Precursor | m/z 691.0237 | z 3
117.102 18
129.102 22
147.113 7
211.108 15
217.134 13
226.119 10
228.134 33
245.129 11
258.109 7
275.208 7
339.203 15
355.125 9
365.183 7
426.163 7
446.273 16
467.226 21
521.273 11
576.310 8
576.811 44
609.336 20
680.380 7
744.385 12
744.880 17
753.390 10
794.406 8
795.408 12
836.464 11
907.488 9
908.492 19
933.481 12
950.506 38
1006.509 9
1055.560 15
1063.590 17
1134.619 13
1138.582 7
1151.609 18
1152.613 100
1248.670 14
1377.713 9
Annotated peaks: y1 +K (147.11); y2 +K (275.21); y4 +GN (446.27); y5 +Y (609.34); y7 +NL (836.46); y8 +N (950.51); y9 +I (1063.59); y10 +A (1134.62); y11 +N (1248.67); y12 +E (1377.71); y13++ +Q (753.39); b5 (467.23); y1-H2O (129.10); y8-NH3 (933.48); y13-H2O++ (744.39); y13-NH3++ (744.88); y14-NH3++ (794.41)
Possible sequences: {"[-18.0106]-EALNGVQENAINNLYGNKK": 0.99}
Mods: cyclisation to pyroglutamate on the N-terminus | Theoretical neutral mass: 2070.0494 Da | Mass error: -0.1 ppm | Explained intensity: 38% | Bond coverage: 12 of 18 | Order taken from the database: E1-G5, N13-L14, G16-N17

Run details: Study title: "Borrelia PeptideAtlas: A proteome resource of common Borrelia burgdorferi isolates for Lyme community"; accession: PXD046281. Taxon: Borreliella burgdorferi.